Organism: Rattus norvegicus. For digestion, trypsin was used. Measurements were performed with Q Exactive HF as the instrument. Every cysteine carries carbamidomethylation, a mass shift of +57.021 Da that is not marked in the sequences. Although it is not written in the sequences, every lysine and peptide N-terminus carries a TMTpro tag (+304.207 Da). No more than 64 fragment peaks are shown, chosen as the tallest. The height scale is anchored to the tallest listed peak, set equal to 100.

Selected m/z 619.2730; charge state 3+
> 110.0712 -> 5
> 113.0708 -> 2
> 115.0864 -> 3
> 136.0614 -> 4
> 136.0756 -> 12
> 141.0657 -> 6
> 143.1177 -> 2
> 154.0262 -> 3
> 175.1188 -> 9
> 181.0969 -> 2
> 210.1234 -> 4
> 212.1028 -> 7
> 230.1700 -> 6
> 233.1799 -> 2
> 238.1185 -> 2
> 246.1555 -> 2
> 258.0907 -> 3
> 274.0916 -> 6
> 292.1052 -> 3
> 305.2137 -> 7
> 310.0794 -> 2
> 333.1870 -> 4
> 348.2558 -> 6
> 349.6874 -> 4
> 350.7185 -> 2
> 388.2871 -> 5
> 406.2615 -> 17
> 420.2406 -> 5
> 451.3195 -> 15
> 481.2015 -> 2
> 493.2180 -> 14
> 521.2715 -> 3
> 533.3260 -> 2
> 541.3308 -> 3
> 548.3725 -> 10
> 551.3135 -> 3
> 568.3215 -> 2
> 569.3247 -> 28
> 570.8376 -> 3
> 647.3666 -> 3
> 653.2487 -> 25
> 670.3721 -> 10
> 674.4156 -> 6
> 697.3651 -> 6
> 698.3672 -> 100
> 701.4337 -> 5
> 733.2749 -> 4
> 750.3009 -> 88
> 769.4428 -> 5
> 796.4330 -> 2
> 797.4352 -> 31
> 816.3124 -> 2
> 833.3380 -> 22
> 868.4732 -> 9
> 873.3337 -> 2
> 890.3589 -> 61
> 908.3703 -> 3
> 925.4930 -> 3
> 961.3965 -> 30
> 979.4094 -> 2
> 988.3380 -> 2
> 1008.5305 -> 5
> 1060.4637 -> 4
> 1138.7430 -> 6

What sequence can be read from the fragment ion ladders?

The neutral mass calculated from the precursor m/z 619.2730 and charge 3+ is 1854.797 Da.

In the y series, reading runs from the C-terminus and begins at water plus a proton (19.018):
y1 175.1188: +156.1010 = R
y2 246.1555: +71.0367 = A
y3 333.1870: +87.0315 = S
y4 493.2180: +160.0310 = C(+57.02)
y5 653.2487: +160.0307 = C(+57.02)
y6 750.3009: +97.0522 = P
y? 988.3380: +238.0371 = a gap, not read here
Last y ion to whole peptide (MH+): 867.47 = a gap, not read here

b ladder (N-terminus first), start = proton (1.007):
b1 406.2615: +405.2542 = T with the terminal +304.21
b2 569.3247: +163.0632 = Y
b3 698.3672: +129.0425 = E
b4 797.4352: +99.0680 = V
b5 868.4732: +71.0380 = A
b6 925.4930: +57.0198 = G

Joining the ladders at b 925.4930 and y 750.3009: 181.02 = T(+79.97)

TYEVAGT(ph)PCCSAR matches; calculated mass 1854.797 Da.

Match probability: 0.99
Fragment ions: 136.08 [Y immonium], 175.12 [y1], 246.16 [y2], 258.09 [int. PC], 305.21 [cleaved tag], 310.08 [int. AGT(ph)], 333.19 [y3], 406.26 [b1], 481.20 [y9-H3PO4 2+], 493.22 [y4], 541.33 [a2], 551.31 [b2-H2O], 569.32 [b2], 653.25 [y5], 670.37 [a3], 698.37 [b3], 733.27 [y6-NH3], 750.30 [y6], 769.44 [a4], 797.44 [b4], 833.34 [y7-H3PO4], 868.47 [b5], 890.36 [y8-H3PO4], 925.49 [b6], 961.40 [y9-H3PO4], 988.34 [y8], 1008.53 [b7-H3PO4], 1060.46 [y10-H3PO4]